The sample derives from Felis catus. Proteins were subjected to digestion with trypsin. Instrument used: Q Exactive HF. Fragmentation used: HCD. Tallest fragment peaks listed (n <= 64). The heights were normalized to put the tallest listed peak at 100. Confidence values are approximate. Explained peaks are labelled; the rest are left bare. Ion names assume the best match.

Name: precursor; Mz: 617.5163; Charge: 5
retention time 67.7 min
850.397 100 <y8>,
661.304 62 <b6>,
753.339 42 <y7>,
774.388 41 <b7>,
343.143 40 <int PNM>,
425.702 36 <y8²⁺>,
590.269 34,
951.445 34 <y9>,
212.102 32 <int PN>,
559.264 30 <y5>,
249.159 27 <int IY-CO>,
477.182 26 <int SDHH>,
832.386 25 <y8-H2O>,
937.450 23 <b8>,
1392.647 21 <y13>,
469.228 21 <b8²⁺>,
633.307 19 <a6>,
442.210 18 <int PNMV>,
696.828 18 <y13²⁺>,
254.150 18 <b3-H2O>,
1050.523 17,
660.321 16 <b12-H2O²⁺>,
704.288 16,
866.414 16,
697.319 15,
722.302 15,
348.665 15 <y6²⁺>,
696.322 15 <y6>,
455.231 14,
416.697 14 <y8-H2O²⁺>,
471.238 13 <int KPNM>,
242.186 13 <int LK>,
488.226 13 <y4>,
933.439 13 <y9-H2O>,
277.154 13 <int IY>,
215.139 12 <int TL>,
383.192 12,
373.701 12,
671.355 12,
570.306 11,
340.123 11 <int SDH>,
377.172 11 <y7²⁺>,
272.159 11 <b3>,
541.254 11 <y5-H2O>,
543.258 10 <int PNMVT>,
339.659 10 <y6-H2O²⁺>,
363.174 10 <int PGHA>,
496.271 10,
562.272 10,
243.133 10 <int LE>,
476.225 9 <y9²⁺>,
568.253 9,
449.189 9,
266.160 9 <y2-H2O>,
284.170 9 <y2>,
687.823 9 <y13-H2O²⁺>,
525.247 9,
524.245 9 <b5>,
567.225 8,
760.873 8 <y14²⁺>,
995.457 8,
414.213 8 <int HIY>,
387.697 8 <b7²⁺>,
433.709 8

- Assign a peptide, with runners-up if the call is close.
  {"ALSDHHIYLEGTLLKPNMVTPGHACTHK": 0.99}

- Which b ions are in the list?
  b3, b5, b6, b7 and b8.